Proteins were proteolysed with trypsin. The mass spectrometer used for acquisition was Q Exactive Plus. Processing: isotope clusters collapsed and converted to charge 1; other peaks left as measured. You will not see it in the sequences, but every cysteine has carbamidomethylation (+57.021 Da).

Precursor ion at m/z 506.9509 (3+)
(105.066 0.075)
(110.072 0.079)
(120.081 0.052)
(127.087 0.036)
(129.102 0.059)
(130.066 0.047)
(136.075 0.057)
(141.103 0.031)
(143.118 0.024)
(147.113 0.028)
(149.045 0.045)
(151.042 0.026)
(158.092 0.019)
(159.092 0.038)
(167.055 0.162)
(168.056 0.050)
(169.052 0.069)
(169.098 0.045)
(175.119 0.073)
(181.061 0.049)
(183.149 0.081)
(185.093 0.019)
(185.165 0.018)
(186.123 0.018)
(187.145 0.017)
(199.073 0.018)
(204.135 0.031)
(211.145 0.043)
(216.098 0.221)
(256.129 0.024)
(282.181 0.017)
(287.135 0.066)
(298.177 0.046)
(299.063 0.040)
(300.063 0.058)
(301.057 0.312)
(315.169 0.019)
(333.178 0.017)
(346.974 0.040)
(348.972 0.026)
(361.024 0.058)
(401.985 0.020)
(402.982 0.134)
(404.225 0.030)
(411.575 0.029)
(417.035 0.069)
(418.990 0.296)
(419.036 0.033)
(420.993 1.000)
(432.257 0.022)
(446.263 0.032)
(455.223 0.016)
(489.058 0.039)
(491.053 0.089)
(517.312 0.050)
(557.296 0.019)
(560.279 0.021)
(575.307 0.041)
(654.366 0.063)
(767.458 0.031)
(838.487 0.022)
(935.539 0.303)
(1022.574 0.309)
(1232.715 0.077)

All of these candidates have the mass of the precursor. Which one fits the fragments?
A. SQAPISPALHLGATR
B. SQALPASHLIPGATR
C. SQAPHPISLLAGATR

Answer: A

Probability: 99%
Annotated peaks: 1022.574 y10, 935.539 y9, 216.098 b2, 110.072 immonium H, 1232.715 y12, 175.119 y1, 287.135 b3, 654.366 y6, 517.312 y5, 298.177 internal PIS, 767.458 y7, 404.225 y4, 411.575 y12+++, 256.129 internal SPA, 838.487 y8, 158.092 y1-NH3, 199.073 b2-NH3, 282.181 internal API